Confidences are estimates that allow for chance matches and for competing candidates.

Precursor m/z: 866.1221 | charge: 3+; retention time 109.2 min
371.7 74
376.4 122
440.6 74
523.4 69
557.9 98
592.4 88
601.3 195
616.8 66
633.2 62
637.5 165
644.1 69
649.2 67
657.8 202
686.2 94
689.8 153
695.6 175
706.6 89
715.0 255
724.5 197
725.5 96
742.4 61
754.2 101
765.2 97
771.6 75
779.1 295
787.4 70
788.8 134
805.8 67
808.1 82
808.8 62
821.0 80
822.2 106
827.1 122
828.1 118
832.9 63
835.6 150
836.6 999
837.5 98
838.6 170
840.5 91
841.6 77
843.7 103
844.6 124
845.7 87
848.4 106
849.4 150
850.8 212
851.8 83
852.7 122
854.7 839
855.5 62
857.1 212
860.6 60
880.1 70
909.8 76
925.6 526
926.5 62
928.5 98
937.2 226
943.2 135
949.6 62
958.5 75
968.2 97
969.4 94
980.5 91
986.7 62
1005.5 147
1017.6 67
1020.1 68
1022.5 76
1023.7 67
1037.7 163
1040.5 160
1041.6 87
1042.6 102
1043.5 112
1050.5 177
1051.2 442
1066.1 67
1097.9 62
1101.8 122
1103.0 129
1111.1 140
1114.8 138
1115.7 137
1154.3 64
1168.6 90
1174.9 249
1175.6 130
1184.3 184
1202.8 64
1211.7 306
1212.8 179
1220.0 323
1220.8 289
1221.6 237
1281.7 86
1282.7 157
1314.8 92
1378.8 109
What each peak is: {"376.4": "y(1)+", "523.4": "y(2)+", "557.9": "b(7)++", "637.5": "y(3)+", "715.0": "b(10)++", "724.5": "y(4)+", "779.1": "b(11)++", "836.6": "b(12)++", "838.6": "y(5)+ or b(5)-NH3+", "880.1": "b(13)++", "925.6": "y(6)+", "926.5": "y(6)+ iso1", "937.2": "b(14)++", "980.5": "b(15)++", "986.7": "b(6)+", "1022.5": "y(7)-H2O+", "1037.7": "b(16)++", "1040.5": "y(7)+", "1041.6": "y(7)+ iso1", "1111.1": "b(17)++", "1114.8": "b(7)+", "1168.6": "y(8)+", "1282.7": "y(9)+", "1314.8": "b(9)+", "1378.8": "y(10)-NH3+"}
Suggested sequence: (+229.16)-IRNELMQSLNQDSNSNFK(+229.16)
Confidence: 99%
Mods: a TMT 6/10/11-plex tag on the N-terminus and a TMT 6/10/11-plex tag on K18
Chemical formula: C104[13C]8H184N30[15N]2O36S
Theoretical neutral mass: 2595.3481 Da
Matched intensity: 32%
Cleavages seen: 11 of 17
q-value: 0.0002
Source protein: Thyroid receptor-interacting protein 11 (TRIP11, Q15643)
Residues: 623-640

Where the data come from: Species sampled: Homo sapiens. The peptides come from proteins digested with trypsin. Tandem mass spectra were obtained on Orbitrap Fusion Lumos by means of CID fragmentation. Low-resolution MS/MS; allow 0.5 m/z on fragment masses.